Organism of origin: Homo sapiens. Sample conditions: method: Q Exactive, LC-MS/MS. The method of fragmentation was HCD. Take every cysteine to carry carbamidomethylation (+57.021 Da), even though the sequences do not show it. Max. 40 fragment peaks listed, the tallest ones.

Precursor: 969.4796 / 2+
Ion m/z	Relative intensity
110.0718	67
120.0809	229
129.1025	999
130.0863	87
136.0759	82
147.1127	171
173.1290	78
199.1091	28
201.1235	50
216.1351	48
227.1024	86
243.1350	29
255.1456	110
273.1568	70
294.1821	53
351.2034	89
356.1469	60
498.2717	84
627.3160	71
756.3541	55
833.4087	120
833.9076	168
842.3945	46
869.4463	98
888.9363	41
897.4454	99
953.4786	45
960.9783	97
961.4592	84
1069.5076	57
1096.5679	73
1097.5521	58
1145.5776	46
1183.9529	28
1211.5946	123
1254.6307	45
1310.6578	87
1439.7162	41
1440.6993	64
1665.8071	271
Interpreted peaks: 147.1127 (y1 +K) | 294.1821 (y2 +F) | 351.2034 (y3 +G) | 498.2717 (y4 +F) | 627.3160 (y5 +E) | 756.3541 (y6 +E) | 869.4463 (y7 +L) | 1096.5679 (y9 +QV) | 1211.5946 (y10 +D) | 1310.6578 (y11 +V) | 1439.7162 (y12 +E) | 1665.8071 (y14 +PE) | 833.4087 (y14²⁺) | 897.4454 (y15²⁺ +K) | 273.1568 (b3 +GSK) | 842.3945 (b8) | 1069.5076 (b10 +QV) | 1440.6993 (b13 +LEE) | 129.1025 (y1-H2O) | 130.0863 (y1-NH3) | 888.9363 (y15-NH3²⁺) | 255.1456 (b3-H2O) | 960.9783 (p-NH3²⁺) | 199.1091 (int PE-CO) | 216.1351 (int SK) | 227.1024 (int PE) | 243.1350 (int LE) | 356.1469 (int PEE) | 120.0809 (immonium F) | 833.9076 (y14²⁺ M+1)
ID: GSKPEEVDQVLEEFGFK
Conf.: 99%
Chemical formula: C87H132N20O30
Intensity explained: 86%
Cleavages seen: 13 of 16
From protein: Peroxisomal bifunctional enzyme (EHHADH, Q08426)
Protein positions: 499-515
Precursor neutral mass: 1936.945 Da
Residues the ladder does not order: G1-S2, P4-E5, Q9-V10